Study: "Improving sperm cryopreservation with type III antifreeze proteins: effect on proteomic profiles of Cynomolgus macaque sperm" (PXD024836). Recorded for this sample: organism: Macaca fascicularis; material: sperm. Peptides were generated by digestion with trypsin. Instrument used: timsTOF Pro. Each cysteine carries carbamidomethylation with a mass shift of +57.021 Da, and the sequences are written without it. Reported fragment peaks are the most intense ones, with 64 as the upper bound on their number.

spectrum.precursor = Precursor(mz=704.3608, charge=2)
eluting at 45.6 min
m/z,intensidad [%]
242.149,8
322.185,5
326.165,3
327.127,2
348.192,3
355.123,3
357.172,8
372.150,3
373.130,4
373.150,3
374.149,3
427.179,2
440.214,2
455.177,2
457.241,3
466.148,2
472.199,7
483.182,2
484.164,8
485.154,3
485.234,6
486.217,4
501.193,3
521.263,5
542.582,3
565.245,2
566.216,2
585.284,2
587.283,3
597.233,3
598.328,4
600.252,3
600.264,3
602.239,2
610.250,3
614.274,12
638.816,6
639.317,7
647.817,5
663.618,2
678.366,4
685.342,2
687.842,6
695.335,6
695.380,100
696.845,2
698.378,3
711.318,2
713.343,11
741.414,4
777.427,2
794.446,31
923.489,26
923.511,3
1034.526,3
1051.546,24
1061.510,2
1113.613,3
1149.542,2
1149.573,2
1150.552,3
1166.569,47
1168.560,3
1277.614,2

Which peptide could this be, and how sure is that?
IQDQEVPYIFR
Estimated probability: 99%

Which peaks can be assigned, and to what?
242.149 -> b2, 322.185 -> y2, 326.165 -> internal EVP, 348.192 -> y5^2, 355.123 -> internal DQE-H2O, 357.172 -> b3, 372.150 -> internal QDQ, 373.130 -> internal DQE, 472.199 -> internal DQEV, 485.234 -> b4, 598.328 -> y4, 614.274 -> b5, 638.816 -> y10-H2O^2, 639.317 -> y10-H2O^2 13C, 647.817 -> y10^2, 685.342 -> a6, 695.335 -> b6-H2O, 695.380 -> y5, 713.343 -> b6, 777.427 -> y6-NH3, 794.446 -> y6, 923.489 -> y7, 1034.526 -> y8-NH3, 1051.546 -> y8, 1149.542 -> y9-NH3, 1150.552 -> y9-NH3 13C, 1166.569 -> y9, 1277.614 -> y10-NH3